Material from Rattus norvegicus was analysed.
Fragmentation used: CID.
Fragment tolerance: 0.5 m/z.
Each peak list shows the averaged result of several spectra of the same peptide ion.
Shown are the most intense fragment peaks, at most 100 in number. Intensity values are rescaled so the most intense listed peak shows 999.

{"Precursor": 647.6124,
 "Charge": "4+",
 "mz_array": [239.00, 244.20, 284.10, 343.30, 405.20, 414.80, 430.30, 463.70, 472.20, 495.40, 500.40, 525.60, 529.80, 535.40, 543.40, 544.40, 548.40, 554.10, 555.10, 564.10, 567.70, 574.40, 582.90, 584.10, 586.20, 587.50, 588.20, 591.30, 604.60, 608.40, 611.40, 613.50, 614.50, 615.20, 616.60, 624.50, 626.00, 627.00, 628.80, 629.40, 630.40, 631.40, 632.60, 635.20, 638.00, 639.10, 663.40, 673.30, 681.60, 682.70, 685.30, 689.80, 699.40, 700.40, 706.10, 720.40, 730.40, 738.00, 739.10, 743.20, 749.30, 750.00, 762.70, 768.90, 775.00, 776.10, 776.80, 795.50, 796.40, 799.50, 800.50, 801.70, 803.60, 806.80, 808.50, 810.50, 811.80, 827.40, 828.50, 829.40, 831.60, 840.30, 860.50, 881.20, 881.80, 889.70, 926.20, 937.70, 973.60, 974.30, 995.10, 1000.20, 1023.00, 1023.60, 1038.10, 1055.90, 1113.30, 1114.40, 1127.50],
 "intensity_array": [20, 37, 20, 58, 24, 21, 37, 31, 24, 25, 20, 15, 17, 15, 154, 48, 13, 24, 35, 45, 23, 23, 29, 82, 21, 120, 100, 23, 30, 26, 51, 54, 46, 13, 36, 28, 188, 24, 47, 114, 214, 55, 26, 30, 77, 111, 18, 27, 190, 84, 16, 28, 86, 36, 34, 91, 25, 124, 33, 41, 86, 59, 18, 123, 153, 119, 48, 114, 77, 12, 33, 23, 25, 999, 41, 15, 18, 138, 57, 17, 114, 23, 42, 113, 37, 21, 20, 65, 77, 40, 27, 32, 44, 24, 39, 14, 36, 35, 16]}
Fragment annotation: y2 +PK (244.20), y3 +V (343.30), y4 +S (430.30), y5 +I (543.40), y7 +GV (699.40), y8 +Q (827.40), y13^2+ (681.60), y14^2+ +L (738.00), y23^3+ (768.90), y24^3+ +L (806.80), b5 (472.20), b16^2+ (775.00), b17^2+ +L (831.60), b18^2+ +V (881.20), y5 isotope (544.40), y7 isotope (700.40), y8 isotope (828.50)
Peptide call: AVLGMAAAADELLGQHLVQGVISVPK [99%]
PTMs: none | Molecular formula: C115H195N31O34S | Share of listed intensity explained: 41% | Protein match: Glycerate kinase (Glyctk, Q0VGK3) | Protein positions: 89-114